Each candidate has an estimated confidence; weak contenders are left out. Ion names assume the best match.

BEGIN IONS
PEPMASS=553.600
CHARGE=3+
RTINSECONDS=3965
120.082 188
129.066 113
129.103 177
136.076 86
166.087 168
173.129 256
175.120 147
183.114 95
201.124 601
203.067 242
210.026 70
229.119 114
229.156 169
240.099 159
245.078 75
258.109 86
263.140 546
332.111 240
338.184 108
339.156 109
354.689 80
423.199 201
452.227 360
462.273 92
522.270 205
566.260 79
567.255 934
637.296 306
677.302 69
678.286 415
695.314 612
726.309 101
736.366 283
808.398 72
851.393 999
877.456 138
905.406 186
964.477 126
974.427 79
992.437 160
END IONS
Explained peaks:
175.120 → y1+
338.184 → y2+
452.227 → y3+
567.255 → y4+
695.314 → y5+
808.398 → y6+
423.199 → b4+
522.270 → b5+
637.296 → b6+
736.366 → b7+
851.393 → b8+
964.477 → b9+
677.302 → y5-H2O+
678.286 → y5-NH3+
339.156 → y5-H2O++
201.124 → int(DL-CO)
229.119 → int(DL)
136.076 → Imm-Y
Rank 1: DGLHVDVDLQDNYR (confidence 99%)
Mods: none
Chemical formula: C70H107N21O26
Theoretical neutral mass: 1657.7696 Da
Matched intensity: 62%
Cleavages seen: 10 of 13
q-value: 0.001
Order not shown by the fragments: D1-H4

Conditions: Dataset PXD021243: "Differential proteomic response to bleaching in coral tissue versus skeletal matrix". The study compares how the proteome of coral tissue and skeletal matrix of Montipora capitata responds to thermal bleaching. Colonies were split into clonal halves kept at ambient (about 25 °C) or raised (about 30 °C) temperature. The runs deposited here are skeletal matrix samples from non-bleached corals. The sample: organism: Montipora capitata; material: skeletal matrix; treatment: non-bleached. enzyme=trypsin. For these measurements the instrument was Q Exactive and fragmentation was done by HCD.